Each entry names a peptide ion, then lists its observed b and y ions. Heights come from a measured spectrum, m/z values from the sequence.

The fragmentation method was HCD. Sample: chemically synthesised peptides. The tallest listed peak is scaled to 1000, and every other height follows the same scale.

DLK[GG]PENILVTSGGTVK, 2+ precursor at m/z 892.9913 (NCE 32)
mz: 1314.726, int: 1000 (y13)
mz: 1217.674, int: 50 (y12)
mz: 1088.631, int: 90 (y11)
mz: 974.588, int: 60 (y10)
mz: 924.479, int: 20 (b7)
mz: 861.504, int: 190 (y9)
mz: 778.936, int: 150 (y14 2+)
mz: 748.420, int: 120 (y8)
mz: 657.867, int: 20 (y13 2+)
mz: 649.352, int: 250 (y7)
mz: 548.304, int: 80 (y6)
mz: 471.256, int: 790 (b3)
mz: 461.272, int: 50 (y5)
mz: 404.250, int: 20 (y4)
mz: 246.181, int: 20 (y2)
mz: 229.118, int: 30 (b2)
mz: 147.113, int: 20 (y1)

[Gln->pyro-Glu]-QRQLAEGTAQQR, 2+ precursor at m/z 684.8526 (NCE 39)
mz: 1194.586, int: 40 (b11)
mz: 1101.565, int: 130 (y10)
mz: 1066.528, int: 110 (b10)
mz: 973.506, int: 130 (y9)
mz: 938.469, int: 120 (b9)
mz: 867.432, int: 100 (b8)
mz: 860.422, int: 360 (y8)
mz: 789.385, int: 260 (y7)
mz: 766.384, int: 80 (b7)
mz: 709.363, int: 200 (b6)
mz: 660.342, int: 480 (y6)
mz: 603.321, int: 70 (y5)
mz: 580.320, int: 140 (b5)
mz: 509.283, int: 100 (b4)
mz: 502.273, int: 120 (y4)
mz: 434.220, int: 30 (b8 2+)
mz: 431.236, int: 80 (y3)
mz: 396.199, int: 220 (b3)
mz: 383.696, int: 20 (b7 2+)
mz: 355.185, int: 30 (b6 2+)
mz: 303.178, int: 140 (y2)
mz: 268.140, int: 1000 (b2)
mz: 175.119, int: 650 (y1)

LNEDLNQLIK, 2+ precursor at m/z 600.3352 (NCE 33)
mz: 501.340, int: 170 (y4)
mz: 472.204, int: 120 (b4)
mz: 373.281, int: 290 (y3)
mz: 357.177, int: 910 (b3)
mz: 260.197, int: 530 (y2)
mz: 228.134, int: 840 (b2)
mz: 147.113, int: 1000 (y1)

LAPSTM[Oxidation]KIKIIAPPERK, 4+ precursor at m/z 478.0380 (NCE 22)
mz: 697.399, int: 10 (y6)
mz: 626.362, int: 40 (y5)
mz: 599.354, int: 60 (y16 3+)
mz: 575.675, int: 620 (y15 3+)
mz: 550.331, int: 100 (b10 2+)
mz: 543.324, int: 20 (y14 3+)
mz: 529.309, int: 40 (y4)
mz: 462.287, int: 10 (y8 2+)
mz: 432.257, int: 1000 (y3)
mz: 313.685, int: 70 (y5 2+)
mz: 185.128, int: 190 (b2)

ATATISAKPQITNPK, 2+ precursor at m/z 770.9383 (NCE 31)
mz: 1368.785, int: 50 (y13)
mz: 1297.747, int: 220 (y12)
mz: 1196.700, int: 210 (y11)
mz: 1183.668, int: 40 (b12)
mz: 1083.616, int: 800 (y10)
mz: 1082.620, int: 20 (b11)
mz: 996.584, int: 230 (y9)
mz: 925.547, int: 230 (y8)
mz: 841.478, int: 20 (b9)
mz: 797.452, int: 1000 (y7)
mz: 744.425, int: 30 (b8)
mz: 735.420, int: 50 (y14 2+)
mz: 700.399, int: 20 (y6)
mz: 684.896, int: 180 (y13 2+)
mz: 649.377, int: 190 (y12 2+)
mz: 616.330, int: 40 (b7)
mz: 598.854, int: 90 (y11 2+)
mz: 572.340, int: 50 (y5)
mz: 545.293, int: 50 (b6)
mz: 542.311, int: 150 (y10 2+)
mz: 463.277, int: 20 (y8 2+)
mz: 459.256, int: 130 (y4)
mz: 458.261, int: 110 (b5)
mz: 358.208, int: 110 (y3)
mz: 345.177, int: 290 (b4)
mz: 244.166, int: 490 (y2)
mz: 244.129, int: 40 (b3)
mz: 173.092, int: 160 (b2)
mz: 147.113, int: 40 (y1)

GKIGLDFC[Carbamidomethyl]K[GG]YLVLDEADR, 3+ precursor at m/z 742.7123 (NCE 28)
mz: 1495.721, int: 10 (y11)
mz: 1409.725, int: 30 (b11)
mz: 1335.690, int: 30 (y10)
mz: 1296.641, int: 60 (b10)
mz: 1133.577, int: 60 (b9)
mz: 1093.552, int: 180 (y9)
mz: 1026.509, int: 10 (b17 2+)
mz: 1021.007, int: 100 (y16 2+)
mz: 964.465, int: 120 (y15 2+)
mz: 935.954, int: 20 (y14 2+)
mz: 930.489, int: 400 (y8)
mz: 891.439, int: 80 (b8)
mz: 879.412, int: 40 (y13 2+)
mz: 821.898, int: 50 (y12 2+)
mz: 817.405, int: 830 (y7)
mz: 811.442, int: 80 (b13 2+)
mz: 754.900, int: 250 (b12 2+)
mz: 748.364, int: 40 (y11 2+)
mz: 731.409, int: 80 (b7)
mz: 718.337, int: 1000 (y6)
mz: 705.366, int: 360 (b11 2+)
mz: 668.349, int: 40 (y10 2+)
mz: 648.824, int: 180 (b10 2+)
mz: 605.253, int: 520 (y5)
mz: 584.340, int: 100 (b6)
mz: 567.292, int: 70 (b9 2+)
mz: 490.226, int: 190 (y4)
mz: 469.313, int: 100 (b5)
mz: 465.748, int: 10 (y8 2+)
mz: 361.183, int: 80 (y3)
mz: 356.229, int: 40 (b4)
mz: 299.208, int: 100 (b3)
mz: 290.146, int: 20 (y2)
mz: 186.124, int: 270 (b2)
mz: 175.119, int: 100 (y1)

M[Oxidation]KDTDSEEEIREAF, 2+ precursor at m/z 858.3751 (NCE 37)
mz: 1440.613, int: 780 (y12)
mz: 1325.586, int: 820 (y11)
mz: 1224.538, int: 470 (y10)
mz: 1109.511, int: 1000 (y9)
mz: 1022.479, int: 320 (y8)
mz: 893.436, int: 510 (y7)
mz: 784.857, int: 160 (y13 2+)
mz: 764.394, int: 200 (y6)
mz: 635.351, int: 680 (y5)
mz: 607.239, int: 150 (b5)
mz: 522.267, int: 260 (y4)
mz: 391.165, int: 290 (b3)
mz: 276.138, int: 430 (b2)
mz: 166.086, int: 120 (y1)